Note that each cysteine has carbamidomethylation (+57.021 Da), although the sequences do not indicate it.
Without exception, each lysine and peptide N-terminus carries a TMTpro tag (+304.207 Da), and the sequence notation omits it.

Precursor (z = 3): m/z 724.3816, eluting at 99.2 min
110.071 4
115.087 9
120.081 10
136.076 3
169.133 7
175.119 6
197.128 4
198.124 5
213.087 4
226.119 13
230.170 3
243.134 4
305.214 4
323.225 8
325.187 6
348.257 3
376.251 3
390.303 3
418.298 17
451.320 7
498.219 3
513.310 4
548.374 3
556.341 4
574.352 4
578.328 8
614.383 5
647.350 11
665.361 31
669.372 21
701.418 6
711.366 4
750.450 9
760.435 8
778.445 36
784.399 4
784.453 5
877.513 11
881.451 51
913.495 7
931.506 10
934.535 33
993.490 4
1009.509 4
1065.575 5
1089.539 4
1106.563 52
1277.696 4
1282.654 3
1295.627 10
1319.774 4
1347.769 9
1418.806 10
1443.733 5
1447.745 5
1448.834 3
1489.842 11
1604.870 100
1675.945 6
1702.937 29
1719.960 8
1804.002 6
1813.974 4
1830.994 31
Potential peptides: {"ICSLVGMPQPDFSFLR": "confident, 99%"}
Modified residues: only the fixed ones | Chemical formula: C92[13C]7H156N22[15N]2O26S2 | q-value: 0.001 | From protein: 5'-3' exoribonuclease 1 (Xrn1, D4ABN8) | Protein positions: 1477-1492 | Protein's organism: Rattus norvegicus | Precursor neutral mass: 2170.123 Da
Peaks accounted for:
110.071 4 ?
115.087 9 ?
120.081 10 imm F
136.076 3 ?
169.133 7 ?
175.119 6 y1+
197.128 4 ?
198.124 5 internal-PQ-CO
213.087 4 internal-PD
226.119 13 internal-PQ
230.170 3 ?
243.134 4 ?
305.214 4 intact tag
323.225 8 ?
325.187 6 ?
348.257 3 ?
376.251 3 ?
390.303 3 a1+
418.298 17 b1+
451.320 7 ?
498.219 3 ?
513.310 4 ?
548.374 3 ?
556.341 4 ?
574.352 4 ?
578.328 8 b2+
614.383 5 ?
647.350 11 b3-H2O+
665.361 31 b3+
669.372 21 y5+
701.418 6 ?
711.366 4 ?
750.450 9 a4+
760.435 8 b4-H2O+
778.445 36 b4+
784.399 4 y6+
784.453 5 ?
877.513 11 b5+
881.451 51 y7+
913.495 7 ?
931.506 10 ?
934.535 33 b6+
993.490 4 ?
1009.509 4 y8+
1065.575 5 b7+
1089.539 4 y9-NH3+
1106.563 52 y9+
1277.696 4 ?
1282.654 3 ?
1295.627 10 ?
1319.774 4 ?
1347.769 9 ?
1418.806 10 ?
1443.733 5 ?
1447.745 5 ?
1448.834 3 ?
1489.842 11 ?
1604.870 100 ?
1675.945 6 ?
1702.937 29 ?
1719.960 8 ?
1804.002 6 ?
1813.974 4 ?
1830.994 31 ?

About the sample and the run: Sample from Rattus norvegicus. Sample conditions: material: hippocampus; time: aged (70 weeks old at start); tmt mix: ethanol gavage and water gavage rats; fraction: 19. Peptides were produced with trypsin as the protease. The peptides were measured on Q Exactive HF.